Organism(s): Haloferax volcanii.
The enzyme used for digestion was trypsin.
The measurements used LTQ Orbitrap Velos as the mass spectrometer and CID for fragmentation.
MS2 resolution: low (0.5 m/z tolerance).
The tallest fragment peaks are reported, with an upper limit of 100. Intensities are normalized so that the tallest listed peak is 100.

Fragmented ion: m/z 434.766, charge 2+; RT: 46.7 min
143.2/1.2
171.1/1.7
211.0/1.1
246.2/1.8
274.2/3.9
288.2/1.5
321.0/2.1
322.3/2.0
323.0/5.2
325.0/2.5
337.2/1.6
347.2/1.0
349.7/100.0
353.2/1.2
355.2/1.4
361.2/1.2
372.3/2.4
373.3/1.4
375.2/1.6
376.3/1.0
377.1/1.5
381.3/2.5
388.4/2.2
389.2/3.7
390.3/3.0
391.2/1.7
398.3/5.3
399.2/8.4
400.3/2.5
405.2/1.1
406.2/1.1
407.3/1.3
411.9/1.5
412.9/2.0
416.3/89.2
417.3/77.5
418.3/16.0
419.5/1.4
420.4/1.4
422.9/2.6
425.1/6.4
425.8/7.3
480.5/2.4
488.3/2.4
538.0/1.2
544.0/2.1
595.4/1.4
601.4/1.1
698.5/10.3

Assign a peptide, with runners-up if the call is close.
1. GLPLVDVR (almost certain)

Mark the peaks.
y2: 274.2
y3: 389.2
y4: 488.3
y6: 698.5
y6++: 349.7
b4: 381.3
b5: 480.5
y3-NH3: 372.3
parent-H2O++: 425.8

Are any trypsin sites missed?
No site was missed.